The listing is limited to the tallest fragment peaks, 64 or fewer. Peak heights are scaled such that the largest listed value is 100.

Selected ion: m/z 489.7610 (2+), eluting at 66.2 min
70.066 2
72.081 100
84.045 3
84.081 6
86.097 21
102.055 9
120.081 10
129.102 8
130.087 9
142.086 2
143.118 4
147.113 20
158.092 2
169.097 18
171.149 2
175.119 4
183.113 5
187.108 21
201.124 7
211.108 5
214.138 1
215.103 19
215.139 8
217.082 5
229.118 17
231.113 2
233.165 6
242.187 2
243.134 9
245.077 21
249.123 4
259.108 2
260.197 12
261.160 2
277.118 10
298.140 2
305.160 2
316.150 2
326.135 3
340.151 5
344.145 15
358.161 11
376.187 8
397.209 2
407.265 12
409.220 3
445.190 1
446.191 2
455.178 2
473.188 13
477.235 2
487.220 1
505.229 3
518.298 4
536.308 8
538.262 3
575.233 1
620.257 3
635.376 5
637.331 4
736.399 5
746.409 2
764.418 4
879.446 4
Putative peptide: VDEVEFIK [0.99]
Modifications: none; Chemical formula: C45H71N9O15; Precursor mass error: +0.5 ppm; Matched intensity: 82%; Bond coverage: 7 of 7; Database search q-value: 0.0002; From protein: Large ribosomal subunit protein bL25 (rplY, Q99WA2); Protein positions: 43-50; Protein's organism: Staphylococcus aureus; Measured neutral mass: 977.507 Da; Order taken from the database: none
Peak annotations: 147.11 y1, 260.20 y2, 407.27 y3, 536.31 y4, 635.38 y5, 764.42 y6, 879.45 y7, 215.10 b2, 344.15 b3, 129.10 y1-H2O, 130.09 y1-NH3, 242.19 y2-H2O, 518.30 y4-H2O, 746.41 y6-H2O, 326.14 b3-H2O, 187.11 a2, 316.15 a3, 201.12 internal-EV-CO, 211.11 internal-EV-H2O, 217.08 internal-DE-CO, 229.12 internal-EV, 233.17 internal-FI-CO, 245.08 internal-DE, 249.12 internal-EF-CO, 259.11 internal-EF-H2O, 261.16 internal-FI, 277.12 internal-EF, 340.15 internal-EVE-H2O, 358.16 internal-EVE, 376.19 internal-VEF, 473.19 internal-DEVE, 505.23 internal-EVEF, 72.08 immonium V, 84.05 immonium E-H2O, 84.08 immonium K-NH3, 86.10 immonium L/I, 102.06 immonium E, 120.08 immonium F

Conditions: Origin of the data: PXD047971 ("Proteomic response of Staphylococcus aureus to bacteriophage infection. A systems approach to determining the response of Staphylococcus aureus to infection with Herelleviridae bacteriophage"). Derived from Staphylococcus aureus. Conditions of this sample: strain: SA191REV (sequence type 239); material: cells; medium: LB. Enzymatic digestion was performed using trypsin. The instrument was Q Exactive HF.